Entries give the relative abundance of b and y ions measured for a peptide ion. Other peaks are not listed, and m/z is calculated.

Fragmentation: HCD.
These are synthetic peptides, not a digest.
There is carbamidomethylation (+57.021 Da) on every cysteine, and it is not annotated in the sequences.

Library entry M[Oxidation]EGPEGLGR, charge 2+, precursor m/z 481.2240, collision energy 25
175.119 2 y1
232.140 19 y2
277.085 59 b2
314.674 8 y6++
334.107 21 b3
343.185 9 y7++
345.224 4 y3
402.246 25 y4
531.289 5 y5
560.202 6 b5
617.224 1 b6
628.341 55 y6
685.363 100 y7
730.308 4 b7
814.405 12 y8

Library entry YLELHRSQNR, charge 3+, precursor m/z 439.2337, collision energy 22
277.155 13 b2
330.680 3 y5++
399.210 10 y6++
406.197 3 b3
455.752 18 y7++
520.273 100 y8++
576.815 27 y9++

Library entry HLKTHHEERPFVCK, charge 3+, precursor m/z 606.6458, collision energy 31
147.113 8 y1
251.150 54 b2
307.143 24 y2
377.709 11 b6++
442.230 5 b7++
468.242 13 y7++
553.280 5 y4
584.802 6 b9++
601.293 46 y9++
617.352 7 b5
669.822 10 y10++
706.863 7 b11++
720.346 35 y11++
756.397 17 b12++
784.394 100 y12++
836.412 12 b13++
840.936 45 y13++
935.477 5 y7
1064.519 10 y8
1201.578 7 y9

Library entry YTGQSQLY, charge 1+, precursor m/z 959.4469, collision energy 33
182.081 35 y1
265.118 100 b2
295.165 26 y2
322.140 11 b3
423.224 9 y3
450.198 63 b4
510.256 5 y4
537.230 36 b5
665.289 38 b6
778.373 25 b7

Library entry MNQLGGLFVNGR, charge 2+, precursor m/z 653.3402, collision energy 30
175.119 2 y1
232.140 4 y2
246.091 15 b2
346.183 10 y3
374.149 30 b3
445.252 10 y4
487.233 4 b4
530.799 1 y10++
592.320 20 y5
705.404 6 y6
762.426 18 y7
819.447 100 y8
932.531 42 y9
1060.590 11 y10
1174.633 3 y11

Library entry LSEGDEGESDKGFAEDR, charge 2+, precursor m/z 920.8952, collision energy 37
175.119 77 y1
201.123 20 b2
290.146 54 y2
387.187 3 b4
419.188 14 y3
490.226 32 y4
502.214 6 b5
512.738 5 y9++
574.241 4 b11++
577.260 2 y10++
605.770 14 y11++
637.294 19 y5
670.292 14 y12++
694.315 100 y6
727.805 3 y13++
756.316 12 y14++
820.837 5 y15++
822.410 86 y7
864.353 10 y16++
937.437 24 y8
1024.469 52 y9
1153.512 11 y10
1204.496 3 b12
1210.533 47 y11
1339.576 19 y12
1454.603 6 y13
1511.625 12 y14
1640.667 4 y15